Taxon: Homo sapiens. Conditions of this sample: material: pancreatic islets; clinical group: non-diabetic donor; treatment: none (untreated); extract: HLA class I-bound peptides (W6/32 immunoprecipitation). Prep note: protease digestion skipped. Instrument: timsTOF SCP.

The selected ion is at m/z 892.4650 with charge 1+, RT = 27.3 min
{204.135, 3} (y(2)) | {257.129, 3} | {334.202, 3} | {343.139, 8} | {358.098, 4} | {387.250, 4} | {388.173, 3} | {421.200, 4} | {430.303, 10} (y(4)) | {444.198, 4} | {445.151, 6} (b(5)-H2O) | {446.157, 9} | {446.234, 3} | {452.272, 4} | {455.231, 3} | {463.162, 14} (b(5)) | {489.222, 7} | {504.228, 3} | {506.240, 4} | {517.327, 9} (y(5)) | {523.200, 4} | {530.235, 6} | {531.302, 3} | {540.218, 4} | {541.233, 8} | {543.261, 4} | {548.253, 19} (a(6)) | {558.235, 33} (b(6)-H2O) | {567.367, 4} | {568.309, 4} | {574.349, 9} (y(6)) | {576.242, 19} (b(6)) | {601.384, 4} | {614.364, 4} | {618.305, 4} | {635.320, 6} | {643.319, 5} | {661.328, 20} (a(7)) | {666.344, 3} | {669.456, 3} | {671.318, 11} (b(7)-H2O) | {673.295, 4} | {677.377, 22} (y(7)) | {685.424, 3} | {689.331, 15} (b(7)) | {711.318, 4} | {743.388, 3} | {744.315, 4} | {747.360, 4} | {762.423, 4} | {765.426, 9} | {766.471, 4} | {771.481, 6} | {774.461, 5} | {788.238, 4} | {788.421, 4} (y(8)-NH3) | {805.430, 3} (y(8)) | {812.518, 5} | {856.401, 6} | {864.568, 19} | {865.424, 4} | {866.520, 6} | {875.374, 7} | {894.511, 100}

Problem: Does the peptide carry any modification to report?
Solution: No reportable modification.

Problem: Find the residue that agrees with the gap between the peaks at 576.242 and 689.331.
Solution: The distance between the peaks is 113.089, which fits the residue mass of leucine or isoleucine (L/I), 113.084.

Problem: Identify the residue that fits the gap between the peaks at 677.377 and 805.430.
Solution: The residue mass of glutamine (Q) is 128.059, which matches the gap of 128.053.

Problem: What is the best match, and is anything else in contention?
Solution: SQCGSLIGK, 99%

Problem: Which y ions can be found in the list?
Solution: y2, y4, y5, y6, y7 and y8.

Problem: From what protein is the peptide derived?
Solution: Poly(rC)-binding protein 2 (PCBP2, Q15366), residues 107 to 115; the same sequence is also encoded elsewhere (other genes: 2).

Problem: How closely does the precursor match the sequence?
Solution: Theoretical m/z 892.4557; mass error +10.4 ppm.

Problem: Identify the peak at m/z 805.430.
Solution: Peak at m/z 805.430, assigned y(8): the last 8 residues (QCGSLIGK), charge 1+.